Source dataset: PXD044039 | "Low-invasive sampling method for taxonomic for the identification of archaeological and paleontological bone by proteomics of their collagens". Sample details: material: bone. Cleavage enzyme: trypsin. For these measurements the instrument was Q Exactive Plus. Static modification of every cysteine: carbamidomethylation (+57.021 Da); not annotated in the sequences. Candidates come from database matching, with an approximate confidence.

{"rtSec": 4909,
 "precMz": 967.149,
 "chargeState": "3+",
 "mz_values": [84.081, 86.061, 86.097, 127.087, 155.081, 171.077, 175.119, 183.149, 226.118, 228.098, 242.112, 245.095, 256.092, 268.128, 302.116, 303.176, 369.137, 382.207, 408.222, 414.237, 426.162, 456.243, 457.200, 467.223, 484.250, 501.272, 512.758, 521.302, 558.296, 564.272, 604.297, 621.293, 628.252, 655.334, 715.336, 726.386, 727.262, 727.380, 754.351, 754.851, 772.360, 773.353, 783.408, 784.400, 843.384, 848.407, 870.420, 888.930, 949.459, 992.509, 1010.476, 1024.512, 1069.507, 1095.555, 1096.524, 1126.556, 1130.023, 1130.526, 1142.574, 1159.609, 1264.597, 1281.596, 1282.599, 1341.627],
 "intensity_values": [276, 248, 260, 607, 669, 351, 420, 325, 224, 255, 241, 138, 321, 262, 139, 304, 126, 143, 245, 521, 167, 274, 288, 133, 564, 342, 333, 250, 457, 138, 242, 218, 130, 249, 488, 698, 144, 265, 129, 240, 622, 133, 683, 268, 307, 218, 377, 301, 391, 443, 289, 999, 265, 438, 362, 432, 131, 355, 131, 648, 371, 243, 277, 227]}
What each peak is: y1+ +R (175.119), y3+ +GA (303.176), y5+ +PT (501.272), y6+ +G (558.296), y8+ +PA (726.386), y9+ +G (783.408), y11++ +PS (484.250), y12+ +G (1024.512), y12++ (512.758), b5-H2O+ (408.222), b6-H2O+ (521.302), int. GPA (226.118), int. GAP(+15.99) (242.112), int. P(+15.99)GP (268.128), int. P(+15.99)GPAGA (467.223), imm(K-NH3) (84.081), imm(L/I) (86.097)
What it could be:
  GITGPIGP(+15.99)P(+15.99)GPAGAP(+15.99)GDKGETGPSGPAGPTGAR [very low, 15%]
  GITGPIGPP(+15.99)GP(+15.99)AGAP(+15.99)GDKGETGPSGPAGPTGAR [very low, 15%]